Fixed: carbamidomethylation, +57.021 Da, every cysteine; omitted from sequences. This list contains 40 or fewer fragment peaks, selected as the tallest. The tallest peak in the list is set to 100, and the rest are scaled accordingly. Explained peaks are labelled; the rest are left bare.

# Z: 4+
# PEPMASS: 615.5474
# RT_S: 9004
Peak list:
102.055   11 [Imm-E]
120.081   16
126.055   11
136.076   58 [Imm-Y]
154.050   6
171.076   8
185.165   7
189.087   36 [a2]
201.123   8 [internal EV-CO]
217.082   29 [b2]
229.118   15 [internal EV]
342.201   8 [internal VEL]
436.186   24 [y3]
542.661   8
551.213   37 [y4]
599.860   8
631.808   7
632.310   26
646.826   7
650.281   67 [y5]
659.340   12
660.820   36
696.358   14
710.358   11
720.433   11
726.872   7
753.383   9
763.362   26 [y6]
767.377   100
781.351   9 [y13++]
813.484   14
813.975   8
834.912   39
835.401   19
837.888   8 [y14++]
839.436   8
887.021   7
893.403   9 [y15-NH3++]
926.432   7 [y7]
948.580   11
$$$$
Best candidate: SEVELVQIVIDGVNYLVDCEK + a calcium ion in place of two protons (+37.947 Da) (site open) 40%; none of these 60%
Precursor neutral mass: 2458.160 Da

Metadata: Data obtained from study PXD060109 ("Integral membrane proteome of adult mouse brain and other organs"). Sample from Mus musculus. Recorded for this sample: genotype: wild type; material: heart; extract: integral membrane fraction (carbonate-extracted); time: adult. Digestion was done with trypsin.